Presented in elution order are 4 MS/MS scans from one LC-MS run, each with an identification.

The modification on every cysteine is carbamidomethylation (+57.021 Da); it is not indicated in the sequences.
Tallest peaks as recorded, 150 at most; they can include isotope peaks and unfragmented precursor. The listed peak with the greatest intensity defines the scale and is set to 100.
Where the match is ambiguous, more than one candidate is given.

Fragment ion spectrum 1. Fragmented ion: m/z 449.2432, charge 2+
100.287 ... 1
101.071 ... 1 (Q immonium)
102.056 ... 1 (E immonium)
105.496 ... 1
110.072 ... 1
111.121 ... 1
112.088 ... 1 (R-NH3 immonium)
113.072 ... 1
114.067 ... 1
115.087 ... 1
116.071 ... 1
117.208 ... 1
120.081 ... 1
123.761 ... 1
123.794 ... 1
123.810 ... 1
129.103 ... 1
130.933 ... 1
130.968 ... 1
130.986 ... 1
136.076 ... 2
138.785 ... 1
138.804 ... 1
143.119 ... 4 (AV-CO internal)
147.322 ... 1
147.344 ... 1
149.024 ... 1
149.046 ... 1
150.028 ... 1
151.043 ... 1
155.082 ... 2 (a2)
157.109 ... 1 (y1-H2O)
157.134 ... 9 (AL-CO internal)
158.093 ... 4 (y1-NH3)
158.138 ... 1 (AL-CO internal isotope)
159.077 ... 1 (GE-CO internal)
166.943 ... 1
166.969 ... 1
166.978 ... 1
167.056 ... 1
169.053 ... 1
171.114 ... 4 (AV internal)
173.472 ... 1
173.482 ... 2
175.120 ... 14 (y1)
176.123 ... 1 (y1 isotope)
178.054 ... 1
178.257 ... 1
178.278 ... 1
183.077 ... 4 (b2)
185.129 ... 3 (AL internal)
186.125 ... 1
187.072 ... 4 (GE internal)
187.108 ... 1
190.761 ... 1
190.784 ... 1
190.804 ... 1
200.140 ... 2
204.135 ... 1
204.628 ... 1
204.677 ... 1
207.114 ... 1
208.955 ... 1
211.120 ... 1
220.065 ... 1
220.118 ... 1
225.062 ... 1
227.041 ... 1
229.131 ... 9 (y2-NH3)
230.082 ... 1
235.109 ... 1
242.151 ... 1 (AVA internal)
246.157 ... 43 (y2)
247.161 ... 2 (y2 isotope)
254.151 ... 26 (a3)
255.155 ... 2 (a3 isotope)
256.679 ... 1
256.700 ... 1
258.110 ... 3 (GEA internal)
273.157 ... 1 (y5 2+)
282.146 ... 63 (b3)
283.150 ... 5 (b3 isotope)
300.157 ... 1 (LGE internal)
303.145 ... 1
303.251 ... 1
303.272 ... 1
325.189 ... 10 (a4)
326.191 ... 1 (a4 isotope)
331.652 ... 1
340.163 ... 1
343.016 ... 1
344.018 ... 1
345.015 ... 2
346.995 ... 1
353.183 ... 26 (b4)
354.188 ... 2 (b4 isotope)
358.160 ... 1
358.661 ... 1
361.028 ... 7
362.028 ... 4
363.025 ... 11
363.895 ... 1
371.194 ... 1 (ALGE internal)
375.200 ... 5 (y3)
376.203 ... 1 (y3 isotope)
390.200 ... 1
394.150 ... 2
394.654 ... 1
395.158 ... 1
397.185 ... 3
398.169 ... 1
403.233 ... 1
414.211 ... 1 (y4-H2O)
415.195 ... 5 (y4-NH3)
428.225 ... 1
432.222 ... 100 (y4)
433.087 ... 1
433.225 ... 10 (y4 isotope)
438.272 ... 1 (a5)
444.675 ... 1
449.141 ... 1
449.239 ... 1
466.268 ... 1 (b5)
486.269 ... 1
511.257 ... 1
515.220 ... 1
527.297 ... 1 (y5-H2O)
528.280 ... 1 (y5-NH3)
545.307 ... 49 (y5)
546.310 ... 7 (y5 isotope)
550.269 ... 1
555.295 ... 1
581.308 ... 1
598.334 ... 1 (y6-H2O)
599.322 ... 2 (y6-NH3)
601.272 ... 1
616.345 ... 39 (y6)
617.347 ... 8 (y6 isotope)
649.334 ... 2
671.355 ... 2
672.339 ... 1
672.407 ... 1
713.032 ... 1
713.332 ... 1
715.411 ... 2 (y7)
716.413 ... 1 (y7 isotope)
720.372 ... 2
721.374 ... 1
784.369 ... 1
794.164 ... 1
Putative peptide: (pyro)-QAVALGEAR, 0.99

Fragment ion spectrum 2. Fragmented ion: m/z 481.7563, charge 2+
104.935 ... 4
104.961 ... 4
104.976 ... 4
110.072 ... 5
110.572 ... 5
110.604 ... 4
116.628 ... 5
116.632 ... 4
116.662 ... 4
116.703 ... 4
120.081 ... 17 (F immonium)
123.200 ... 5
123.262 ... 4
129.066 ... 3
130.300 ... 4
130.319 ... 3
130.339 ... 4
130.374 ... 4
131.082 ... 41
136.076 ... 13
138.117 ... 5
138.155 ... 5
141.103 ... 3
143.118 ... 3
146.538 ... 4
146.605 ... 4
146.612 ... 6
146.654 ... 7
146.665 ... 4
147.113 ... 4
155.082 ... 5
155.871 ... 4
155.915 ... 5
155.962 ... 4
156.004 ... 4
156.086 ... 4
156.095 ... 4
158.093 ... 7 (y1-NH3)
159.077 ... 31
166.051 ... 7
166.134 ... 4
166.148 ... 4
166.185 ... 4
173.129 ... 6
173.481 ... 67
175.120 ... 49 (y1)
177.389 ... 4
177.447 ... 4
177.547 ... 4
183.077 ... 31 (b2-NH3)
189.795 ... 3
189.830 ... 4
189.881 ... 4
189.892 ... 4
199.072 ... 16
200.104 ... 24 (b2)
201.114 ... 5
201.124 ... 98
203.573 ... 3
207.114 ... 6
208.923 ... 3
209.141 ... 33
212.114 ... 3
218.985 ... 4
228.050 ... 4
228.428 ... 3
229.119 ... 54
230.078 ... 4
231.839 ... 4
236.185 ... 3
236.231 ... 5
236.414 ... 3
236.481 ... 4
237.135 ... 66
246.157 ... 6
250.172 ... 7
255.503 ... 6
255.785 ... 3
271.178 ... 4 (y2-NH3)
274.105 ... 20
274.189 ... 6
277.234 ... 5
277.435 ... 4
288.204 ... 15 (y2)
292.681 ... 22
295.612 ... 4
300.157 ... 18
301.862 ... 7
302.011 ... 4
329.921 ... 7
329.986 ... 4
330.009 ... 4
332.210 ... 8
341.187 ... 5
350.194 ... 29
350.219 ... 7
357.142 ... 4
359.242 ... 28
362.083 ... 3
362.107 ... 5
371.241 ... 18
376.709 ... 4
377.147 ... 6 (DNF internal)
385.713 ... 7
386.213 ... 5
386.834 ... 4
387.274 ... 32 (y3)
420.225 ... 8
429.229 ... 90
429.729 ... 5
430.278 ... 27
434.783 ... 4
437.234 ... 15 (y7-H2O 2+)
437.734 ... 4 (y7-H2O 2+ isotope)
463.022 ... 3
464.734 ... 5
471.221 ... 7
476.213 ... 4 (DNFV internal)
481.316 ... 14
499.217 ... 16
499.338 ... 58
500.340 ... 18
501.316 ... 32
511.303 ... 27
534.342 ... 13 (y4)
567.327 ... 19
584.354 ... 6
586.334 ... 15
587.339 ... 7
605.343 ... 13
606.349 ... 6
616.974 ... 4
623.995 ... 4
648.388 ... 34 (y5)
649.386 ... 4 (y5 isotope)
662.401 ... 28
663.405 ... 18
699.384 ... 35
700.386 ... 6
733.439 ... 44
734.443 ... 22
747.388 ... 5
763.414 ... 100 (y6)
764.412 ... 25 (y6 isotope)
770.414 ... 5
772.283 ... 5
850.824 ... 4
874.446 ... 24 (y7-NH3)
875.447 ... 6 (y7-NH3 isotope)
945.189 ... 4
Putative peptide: AQDNFVLR, 0.99

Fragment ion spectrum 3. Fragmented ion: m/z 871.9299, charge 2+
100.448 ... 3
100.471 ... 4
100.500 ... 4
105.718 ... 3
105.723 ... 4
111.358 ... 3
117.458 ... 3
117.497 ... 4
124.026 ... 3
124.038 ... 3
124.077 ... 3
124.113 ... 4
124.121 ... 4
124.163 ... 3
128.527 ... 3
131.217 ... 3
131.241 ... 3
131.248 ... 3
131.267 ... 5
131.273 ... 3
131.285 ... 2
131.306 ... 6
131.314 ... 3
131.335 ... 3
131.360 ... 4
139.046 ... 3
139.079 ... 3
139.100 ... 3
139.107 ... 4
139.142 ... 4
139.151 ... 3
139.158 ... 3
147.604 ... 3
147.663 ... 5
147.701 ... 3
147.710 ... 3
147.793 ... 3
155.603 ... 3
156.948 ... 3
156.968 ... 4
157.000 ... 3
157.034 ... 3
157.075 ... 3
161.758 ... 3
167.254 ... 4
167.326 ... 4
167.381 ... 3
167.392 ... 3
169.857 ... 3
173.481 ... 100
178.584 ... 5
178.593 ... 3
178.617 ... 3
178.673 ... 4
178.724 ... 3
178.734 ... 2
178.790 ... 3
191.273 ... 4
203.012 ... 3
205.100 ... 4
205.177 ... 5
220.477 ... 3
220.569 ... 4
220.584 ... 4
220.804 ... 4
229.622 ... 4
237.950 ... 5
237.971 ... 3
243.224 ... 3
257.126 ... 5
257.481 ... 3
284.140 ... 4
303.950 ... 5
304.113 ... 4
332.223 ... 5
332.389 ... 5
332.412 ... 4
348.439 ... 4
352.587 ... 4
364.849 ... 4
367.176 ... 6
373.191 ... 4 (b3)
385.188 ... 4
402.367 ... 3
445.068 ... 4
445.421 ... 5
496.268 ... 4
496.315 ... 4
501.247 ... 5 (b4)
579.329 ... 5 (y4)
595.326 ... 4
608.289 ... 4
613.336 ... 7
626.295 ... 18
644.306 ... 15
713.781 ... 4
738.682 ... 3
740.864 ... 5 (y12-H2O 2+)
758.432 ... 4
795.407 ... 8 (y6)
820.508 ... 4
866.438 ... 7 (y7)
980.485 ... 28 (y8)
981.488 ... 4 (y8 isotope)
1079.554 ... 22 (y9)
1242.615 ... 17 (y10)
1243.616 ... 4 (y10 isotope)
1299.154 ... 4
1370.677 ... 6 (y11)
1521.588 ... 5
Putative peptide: IMQQYVNASEYQIR, 0.99

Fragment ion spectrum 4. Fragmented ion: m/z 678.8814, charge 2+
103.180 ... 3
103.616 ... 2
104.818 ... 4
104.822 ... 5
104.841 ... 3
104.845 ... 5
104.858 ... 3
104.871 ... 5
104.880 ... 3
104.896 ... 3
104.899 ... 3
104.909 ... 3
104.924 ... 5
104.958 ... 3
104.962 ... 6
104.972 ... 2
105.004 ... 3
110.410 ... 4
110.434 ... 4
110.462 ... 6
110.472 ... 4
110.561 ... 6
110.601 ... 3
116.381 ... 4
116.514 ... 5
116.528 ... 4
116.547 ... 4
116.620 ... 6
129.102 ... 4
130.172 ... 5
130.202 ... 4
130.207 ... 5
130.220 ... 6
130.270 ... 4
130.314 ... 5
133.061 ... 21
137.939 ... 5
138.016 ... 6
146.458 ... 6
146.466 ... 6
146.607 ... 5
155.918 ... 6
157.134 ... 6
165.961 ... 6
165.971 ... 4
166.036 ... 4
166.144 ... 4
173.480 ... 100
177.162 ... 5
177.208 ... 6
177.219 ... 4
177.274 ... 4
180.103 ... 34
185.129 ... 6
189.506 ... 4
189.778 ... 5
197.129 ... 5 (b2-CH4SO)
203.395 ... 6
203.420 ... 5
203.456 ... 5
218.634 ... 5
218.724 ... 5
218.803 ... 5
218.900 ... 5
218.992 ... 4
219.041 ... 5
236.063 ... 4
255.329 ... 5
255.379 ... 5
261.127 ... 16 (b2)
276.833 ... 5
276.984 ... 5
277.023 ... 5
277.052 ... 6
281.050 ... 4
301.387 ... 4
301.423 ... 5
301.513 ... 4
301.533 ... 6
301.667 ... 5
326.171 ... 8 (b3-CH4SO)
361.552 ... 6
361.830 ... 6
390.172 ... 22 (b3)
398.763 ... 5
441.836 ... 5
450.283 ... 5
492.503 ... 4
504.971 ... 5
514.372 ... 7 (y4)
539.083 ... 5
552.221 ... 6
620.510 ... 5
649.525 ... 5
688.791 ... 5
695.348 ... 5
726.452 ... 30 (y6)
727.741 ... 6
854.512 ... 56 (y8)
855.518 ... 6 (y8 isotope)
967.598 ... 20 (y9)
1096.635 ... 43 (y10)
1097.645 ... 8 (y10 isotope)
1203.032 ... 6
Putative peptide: LM(ox)ELGAPDIIIR, 0.90

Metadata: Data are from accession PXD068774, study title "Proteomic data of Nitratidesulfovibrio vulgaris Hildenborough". The biological source of the sample is Nitratidesulfovibrio vulgaris str. Hildenborough. Sample details: strain: Hildenborough DSM 644; material: whole cell pellet; treatment: no sulfamethoxazole; dose: 0 µM; medium: hydrogen, acetate, sulfate; time: day 31, late stationary phase; extract: tryptic digest of crude extract. For digestion, trypsin was used. Spectra were recorded on Orbitrap Fusion using HCD fragmentation.